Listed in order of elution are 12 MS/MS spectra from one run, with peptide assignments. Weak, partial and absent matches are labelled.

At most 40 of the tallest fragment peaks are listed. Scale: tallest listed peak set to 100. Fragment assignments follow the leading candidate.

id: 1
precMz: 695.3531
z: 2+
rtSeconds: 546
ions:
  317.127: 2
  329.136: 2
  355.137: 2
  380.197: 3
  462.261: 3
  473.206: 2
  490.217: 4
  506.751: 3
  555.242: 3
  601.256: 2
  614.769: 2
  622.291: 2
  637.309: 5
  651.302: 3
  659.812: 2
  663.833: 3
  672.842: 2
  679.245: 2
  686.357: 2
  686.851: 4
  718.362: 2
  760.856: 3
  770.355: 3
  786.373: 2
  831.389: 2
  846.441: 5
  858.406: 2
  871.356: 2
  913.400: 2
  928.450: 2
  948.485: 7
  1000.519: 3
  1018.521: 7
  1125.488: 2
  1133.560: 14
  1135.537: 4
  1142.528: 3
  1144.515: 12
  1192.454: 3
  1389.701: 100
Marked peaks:
462.26  y4
718.36  y7 +NAA
846.44  y8 +Q
1018.52  y10 +AT
1133.56  y11 +D
786.37  b7
928.45  b9 +AA
1144.52  b11 +TD
622.29  b12^2 +V
1000.52  y10-H2O
686.36  precursor-H2O^2
686.85  precursor-NH3^2
1389.70  precursor
Best match: AK[Carbamidomethyl]DATQNAATDVK
ID confidence: 65%
Runners-up: [Carbamidomethyl]-AKDATQNAATDVK 10%; anything else 25%
The fragments leave the site open.

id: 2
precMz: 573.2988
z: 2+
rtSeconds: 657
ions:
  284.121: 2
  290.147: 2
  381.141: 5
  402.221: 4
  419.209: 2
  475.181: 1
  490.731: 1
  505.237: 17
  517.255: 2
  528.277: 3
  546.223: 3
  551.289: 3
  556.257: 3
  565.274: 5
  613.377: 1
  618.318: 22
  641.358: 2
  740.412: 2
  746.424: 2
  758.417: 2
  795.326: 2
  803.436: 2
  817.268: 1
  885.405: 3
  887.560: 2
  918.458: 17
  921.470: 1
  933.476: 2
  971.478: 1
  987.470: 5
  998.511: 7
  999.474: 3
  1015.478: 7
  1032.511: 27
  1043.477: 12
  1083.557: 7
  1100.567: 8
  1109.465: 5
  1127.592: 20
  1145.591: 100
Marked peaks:
290.15  y2 +DR
505.24  y4 +SQ
618.32  y5 +L
803.44  y6 +K[Carbamidomethyl]
402.22  y6^2
918.46  y7 +D
1032.51  y8 +N
528.28  b4
641.36  b5 +L
971.48  b8 +SQD
1015.48  y8-NH3
1145.59  precursor
Best match: INDK[Carbamidomethyl]LSQDR
ID confidence: 75%
Runners-up: anything else 25%

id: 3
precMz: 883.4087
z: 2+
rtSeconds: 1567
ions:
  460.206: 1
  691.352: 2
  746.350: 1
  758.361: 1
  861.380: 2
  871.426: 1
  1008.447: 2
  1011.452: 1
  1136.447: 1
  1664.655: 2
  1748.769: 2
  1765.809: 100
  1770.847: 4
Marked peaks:
746.35  y6
861.38  y7 +N[Deamidated]
1008.45  y8 +F
460.21  b4
1765.81  precursor
Best match: KTDDAVQFN[Deamidated]STYGYR
ID confidence: 90%
Modifications: deamidation on N9
Error: +4.2 ppm
Order not fixed by the main ion series: K1-D4, A5-Q7, S10-R15

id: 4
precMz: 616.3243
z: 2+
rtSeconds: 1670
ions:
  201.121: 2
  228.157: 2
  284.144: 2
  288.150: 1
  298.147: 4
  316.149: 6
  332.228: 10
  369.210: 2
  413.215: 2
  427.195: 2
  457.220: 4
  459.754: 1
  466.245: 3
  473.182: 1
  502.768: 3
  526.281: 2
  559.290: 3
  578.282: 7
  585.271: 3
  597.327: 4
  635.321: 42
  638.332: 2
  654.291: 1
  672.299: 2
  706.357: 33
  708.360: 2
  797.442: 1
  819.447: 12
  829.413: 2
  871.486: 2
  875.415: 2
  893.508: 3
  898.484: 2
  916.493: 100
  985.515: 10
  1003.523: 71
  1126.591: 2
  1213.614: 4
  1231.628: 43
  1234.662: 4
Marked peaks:
332.23  y2 +K[Carbamidomethyl]K
635.32  y5 +GMD
706.36  y6 +A
819.45  y7 +L
916.49  y8 +P
1003.52  y9 +S
316.15  b3 +DLS
526.28  b5 +PL
597.33  b6 +A
898.48  y8-H2O
985.52  y9-H2O
201.12  a2
288.15  a3
1231.63  precursor
585.27  int PLAGMD
Best match: DLSPLAGMDK[Carbamidomethyl]K
ID confidence: 70%
Runners-up: DLSPLAGMDKK[Carbamidomethyl] 5%; anything else 25%
The fragments leave the site open.

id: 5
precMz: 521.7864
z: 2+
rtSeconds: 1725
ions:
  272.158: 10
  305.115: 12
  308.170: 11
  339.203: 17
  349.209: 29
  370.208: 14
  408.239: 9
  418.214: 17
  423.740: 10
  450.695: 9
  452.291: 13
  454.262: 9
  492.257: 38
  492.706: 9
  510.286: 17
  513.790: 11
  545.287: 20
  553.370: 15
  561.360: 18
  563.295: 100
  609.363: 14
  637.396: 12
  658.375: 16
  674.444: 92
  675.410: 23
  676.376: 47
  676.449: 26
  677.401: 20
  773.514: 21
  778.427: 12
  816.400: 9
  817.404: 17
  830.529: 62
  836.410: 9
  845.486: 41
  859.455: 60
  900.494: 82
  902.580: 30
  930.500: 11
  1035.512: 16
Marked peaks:
492.26  y4
563.30  y5 +A
676.38  y6 +I
900.49  y8 +E[Dehydrated]L
418.21  y3-NH3
339.20  int IAGP
Best match: AAE[Dehydrated]LIAGPYR
ID confidence: 40%
Runners-up: anything else 60%

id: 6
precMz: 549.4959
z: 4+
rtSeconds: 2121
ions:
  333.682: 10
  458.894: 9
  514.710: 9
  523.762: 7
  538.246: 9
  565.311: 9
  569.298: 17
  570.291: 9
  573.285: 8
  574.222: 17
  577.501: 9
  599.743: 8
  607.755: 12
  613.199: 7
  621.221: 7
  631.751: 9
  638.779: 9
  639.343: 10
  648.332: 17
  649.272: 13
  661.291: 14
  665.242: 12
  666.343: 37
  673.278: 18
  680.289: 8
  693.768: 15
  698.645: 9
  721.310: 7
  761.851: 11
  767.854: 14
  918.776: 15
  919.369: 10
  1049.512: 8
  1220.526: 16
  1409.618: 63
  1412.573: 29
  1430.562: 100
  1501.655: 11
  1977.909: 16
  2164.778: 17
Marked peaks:
569.30  y5
666.34  y6 +P
333.68  y6^2
1409.62  y13
761.85  y14^2 +I
673.28  b7
1430.56  b14
648.33  y6-H2O
1412.57  b14-H2O
Best match: TDADGNVISTTTTDVPTSFSK, carrying a calcium ion in place of two protons (+37.947 Da) at an undetermined site
ID confidence: 40%
Runners-up: anything else 60%

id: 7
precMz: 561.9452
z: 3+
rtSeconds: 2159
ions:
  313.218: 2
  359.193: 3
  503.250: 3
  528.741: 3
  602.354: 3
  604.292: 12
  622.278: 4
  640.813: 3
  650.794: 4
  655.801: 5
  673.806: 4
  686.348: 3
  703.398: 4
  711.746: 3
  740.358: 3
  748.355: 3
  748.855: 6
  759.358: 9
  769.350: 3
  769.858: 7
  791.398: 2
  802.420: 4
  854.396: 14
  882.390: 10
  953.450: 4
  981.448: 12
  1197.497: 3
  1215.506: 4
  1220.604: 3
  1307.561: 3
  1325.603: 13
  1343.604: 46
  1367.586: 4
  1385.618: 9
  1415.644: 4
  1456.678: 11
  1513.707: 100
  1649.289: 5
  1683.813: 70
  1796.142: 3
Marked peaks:
359.19  y3 +PDK
503.25  y5 +GS
604.29  y6 +T
802.42  y8 +VV
528.74  y10^2 +SE[Cation:K]
1343.60  y13 +TVS
1456.68  y14 +I
1513.71  y15 +G
882.39  b9
981.45  b10 +V
686.35  y7-NH3
1325.60  y13-H2O
748.36  y15-H2O^2
748.86  y15-NH3^2
1220.60  b13-H2O
854.40  a9
1683.81  precursor
Best match: GLGITVSSEVVTGSPDK with a potassium ion in place of a proton (+37.956 Da); the site is not settled
ID confidence: 90%

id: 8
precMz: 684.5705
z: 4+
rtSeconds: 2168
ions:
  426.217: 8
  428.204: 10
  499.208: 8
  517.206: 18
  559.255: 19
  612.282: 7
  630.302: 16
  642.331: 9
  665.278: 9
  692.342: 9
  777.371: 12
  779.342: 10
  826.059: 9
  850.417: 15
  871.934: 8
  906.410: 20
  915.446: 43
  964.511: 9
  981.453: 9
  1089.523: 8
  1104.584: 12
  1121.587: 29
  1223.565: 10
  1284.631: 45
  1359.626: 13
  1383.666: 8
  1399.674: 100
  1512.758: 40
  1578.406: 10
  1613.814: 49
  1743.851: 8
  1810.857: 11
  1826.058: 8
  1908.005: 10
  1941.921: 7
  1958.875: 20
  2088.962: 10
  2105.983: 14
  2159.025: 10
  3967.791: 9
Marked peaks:
642.33  y6
850.42  y8 +AH
1121.59  y11 +GTI
1284.63  y12 +Y
1399.67  y13 +D
1512.76  y14 +I
1613.81  y15 +T
871.93  y16^2 +E
915.45  y17^2 +S
2105.98  y19 +FE
559.26  b6
630.30  b7 +A
777.37  b8 +F
906.41  b9 +E
1941.92  y18-NH3
2088.96  y19-NH3
2159.03  y20-H2O
612.28  b7-H2O
Best match: IEGAGMAFESETIDYGTIAHNAD[Dehydrated]GKR
ID confidence: 35%
Runners-up: anything else 65%

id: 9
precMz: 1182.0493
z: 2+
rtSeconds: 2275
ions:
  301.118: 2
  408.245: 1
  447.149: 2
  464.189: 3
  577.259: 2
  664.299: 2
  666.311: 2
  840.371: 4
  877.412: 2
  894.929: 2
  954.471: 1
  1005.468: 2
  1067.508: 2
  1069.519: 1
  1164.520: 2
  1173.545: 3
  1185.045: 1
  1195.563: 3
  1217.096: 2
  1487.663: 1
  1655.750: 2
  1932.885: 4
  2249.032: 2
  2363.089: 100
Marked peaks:
666.31  y6
840.37  y8 +SS
1067.51  y10 +NL
1195.56  y12 +GA
2249.03  y22
301.12  b3 +NAN[Deamidated]
577.26  b5 +YI
664.30  b6 +S
877.41  b9 +GGV
1005.47  b10 +Q
447.15  b4-NH3
1173.55  precursor-NH3^2
2363.09  precursor
Best match: NAN[Deamidated]YISGGVQYGANLSSGSNNFK
ID confidence: 50%
Runners-up: N[Deamidated]ANYISGGVQYGANLSSGSNNFK 35%
The fragments leave the site open.

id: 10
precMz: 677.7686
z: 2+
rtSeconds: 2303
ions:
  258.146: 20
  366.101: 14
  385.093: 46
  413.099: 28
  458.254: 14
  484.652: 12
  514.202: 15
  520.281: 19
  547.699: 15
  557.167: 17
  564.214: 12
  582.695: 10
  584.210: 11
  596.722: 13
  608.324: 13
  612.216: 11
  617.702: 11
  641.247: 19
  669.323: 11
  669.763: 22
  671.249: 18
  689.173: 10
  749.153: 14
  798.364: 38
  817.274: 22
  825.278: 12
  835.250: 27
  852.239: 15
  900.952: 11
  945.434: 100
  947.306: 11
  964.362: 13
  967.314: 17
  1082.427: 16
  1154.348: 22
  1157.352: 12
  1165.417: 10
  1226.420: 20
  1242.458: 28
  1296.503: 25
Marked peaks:
520.28  y4
798.36  y6 +YD
945.43  y7 +F
557.17  b4
835.25  b6 +YD
258.15  y2-H2O
612.22  y9-H2O^2
Best match: IDQFYDMIEK and an iron(III) ion in place of three protons (+52.911 Da), position not fixed by the fragments
ID confidence: 35%
Runners-up: anything else 65%

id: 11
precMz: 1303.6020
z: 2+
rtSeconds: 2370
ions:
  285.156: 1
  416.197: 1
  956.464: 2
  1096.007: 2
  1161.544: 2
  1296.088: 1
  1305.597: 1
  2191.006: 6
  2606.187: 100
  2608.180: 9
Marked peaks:
2191.01  y21
1096.01  y21^2
1161.54  y22^2 +M
285.16  b3 +NAV
416.20  b4 +M
956.46  b10
2606.19  precursor
Best match: NAVMPDGTAVTTMDAQSYYTTVGGR
ID confidence: 60%
Runners-up: anything else 40%

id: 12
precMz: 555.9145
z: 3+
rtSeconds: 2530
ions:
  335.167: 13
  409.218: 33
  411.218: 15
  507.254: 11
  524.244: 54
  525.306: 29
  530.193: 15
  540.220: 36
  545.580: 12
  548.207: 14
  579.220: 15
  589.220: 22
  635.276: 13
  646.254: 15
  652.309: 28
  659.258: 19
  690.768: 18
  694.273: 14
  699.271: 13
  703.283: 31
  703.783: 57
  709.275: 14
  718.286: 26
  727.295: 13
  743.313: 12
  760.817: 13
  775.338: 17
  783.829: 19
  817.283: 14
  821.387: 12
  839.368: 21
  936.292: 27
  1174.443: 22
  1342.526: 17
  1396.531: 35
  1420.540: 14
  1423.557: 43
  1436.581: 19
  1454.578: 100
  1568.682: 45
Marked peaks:
409.22  y3 +FSR
524.24  y4 +D
652.31  y5 +Q
1396.53  y11
727.30  y12^2 +G
783.83  y13^2 +L
635.28  y5-NH3
1174.44  y9-H2O
718.29  y12-H2O^2
Best match: VLGGFNSEWQDFSR plus an aluminium ion in place of three protons (+23.958 Da), site not determined
ID confidence: 40%
Runners-up: anything else 60%

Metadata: The sample was obtained from Flavobacterium johnsoniae. Proteolysis was carried out with trypsin. The peptides were measured on timsTOF Pro.